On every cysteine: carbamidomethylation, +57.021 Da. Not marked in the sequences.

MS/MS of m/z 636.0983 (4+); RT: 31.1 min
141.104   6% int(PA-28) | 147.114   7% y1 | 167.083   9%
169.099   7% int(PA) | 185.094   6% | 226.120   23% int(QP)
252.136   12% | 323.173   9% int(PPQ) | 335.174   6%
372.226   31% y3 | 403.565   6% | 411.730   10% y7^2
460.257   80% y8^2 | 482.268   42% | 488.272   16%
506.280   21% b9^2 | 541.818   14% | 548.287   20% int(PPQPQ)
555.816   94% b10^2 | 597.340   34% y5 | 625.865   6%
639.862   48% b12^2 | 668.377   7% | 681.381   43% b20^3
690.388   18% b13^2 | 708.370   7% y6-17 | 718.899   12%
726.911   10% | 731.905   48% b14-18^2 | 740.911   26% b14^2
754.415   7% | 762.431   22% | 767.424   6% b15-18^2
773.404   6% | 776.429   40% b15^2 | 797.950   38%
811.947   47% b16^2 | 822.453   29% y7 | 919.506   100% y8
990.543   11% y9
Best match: RRQPVPGGYVPATTAAPPQPQPQK
Confidence: 99%
Molecular formula: C113H181N35O32 | Matched intensity: 78% | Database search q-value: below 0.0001 | From protein: Cyclin-T-like (LOC113504303, A0A7E5WQB7) | Protein positions: 304-327 | Residues whose order the peaks leave open: R1-Y9, P11-A12, P18-Q19, P22-Q23

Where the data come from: Biological source: Trichoplusia ni. The sample: strain: High Five cells; material: purified recombinant human UBR4/KCMF1/CALM1 complex with copurified insect proteins; extract: HisTrap affinity and size-exclusion purification. Digestion enzyme: trypsin. Acquisition: HCD on Orbitrap Exploris 480.